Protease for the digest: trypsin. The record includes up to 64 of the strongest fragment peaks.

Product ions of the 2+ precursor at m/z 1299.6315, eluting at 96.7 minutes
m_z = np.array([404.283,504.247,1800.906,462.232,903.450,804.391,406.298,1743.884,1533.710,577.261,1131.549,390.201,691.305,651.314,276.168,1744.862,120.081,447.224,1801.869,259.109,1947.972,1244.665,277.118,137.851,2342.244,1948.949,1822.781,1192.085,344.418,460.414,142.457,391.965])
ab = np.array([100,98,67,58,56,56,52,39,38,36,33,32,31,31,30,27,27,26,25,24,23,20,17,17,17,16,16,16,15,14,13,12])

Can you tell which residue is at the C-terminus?
Arginine (R).

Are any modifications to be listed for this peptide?
Yes. To report: acetylation on the N-terminus and carbamidomethylation on C11.

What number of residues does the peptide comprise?
Residues: 23.

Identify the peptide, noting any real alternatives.
(ac)-SFLGGFFGPIC(cam)EIDIVLNDGETR
Confidence in the match: 99%

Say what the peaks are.
immonium F: 120.081
b(2)-H2O+: 259.109
y(2)+: 276.168
b(2)+: 277.118
b(3)+: 390.201
b(4)+: 447.224
y(4)+: 462.232
b(5)+: 504.247
y(5)+: 577.261
b(6)+: 651.314
y(6)+: 691.305
y(7)+: 804.391
y(8)+: 903.450
y(10)+: 1131.549
y(11)+: 1244.665
y(13)+: 1533.710
y(15)+: 1743.884
y(16)+: 1800.906
y(17)+: 1947.972